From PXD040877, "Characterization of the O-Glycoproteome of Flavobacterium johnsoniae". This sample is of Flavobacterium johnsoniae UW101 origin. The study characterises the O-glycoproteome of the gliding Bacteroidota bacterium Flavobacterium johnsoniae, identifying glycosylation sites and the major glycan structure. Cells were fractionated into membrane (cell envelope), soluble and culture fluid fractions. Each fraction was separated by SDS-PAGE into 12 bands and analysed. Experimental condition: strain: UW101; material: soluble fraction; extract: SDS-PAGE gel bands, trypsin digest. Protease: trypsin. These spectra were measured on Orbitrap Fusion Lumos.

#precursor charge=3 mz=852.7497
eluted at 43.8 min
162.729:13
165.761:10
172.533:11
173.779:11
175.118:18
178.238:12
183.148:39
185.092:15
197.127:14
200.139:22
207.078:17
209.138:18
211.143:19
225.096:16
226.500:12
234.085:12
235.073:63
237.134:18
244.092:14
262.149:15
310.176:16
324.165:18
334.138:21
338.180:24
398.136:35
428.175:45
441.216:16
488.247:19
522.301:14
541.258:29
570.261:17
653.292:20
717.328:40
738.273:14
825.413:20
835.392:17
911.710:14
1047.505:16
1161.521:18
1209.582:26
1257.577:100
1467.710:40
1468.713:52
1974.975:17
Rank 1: M(ox)SYAALLSHVPIPSENIFEMYK
Confidence in the match: good
Other possibilities: nothing close
PTMs: oxidation on M1
Formula: C117H178N26O34S2
Calculated mass: 2555.2440 Da
Bonds covered: 9 of 21
From protein: 6-phosphogluconolactonase (pgl, A5FAH5)
Location: 85-106
Identified fragments:
207.078,a2
235.073,b2
310.176,y2
324.165,int. SHV
334.138,b3-64
338.180,int. LSH
398.136,b3
428.175,int. PSEN
441.216,y3
541.258,int. PSENI
570.261,y4
653.292,b6
717.328,y5
835.392,b8-18
1257.577,y10
1467.710,y12
1468.713,y12 isotope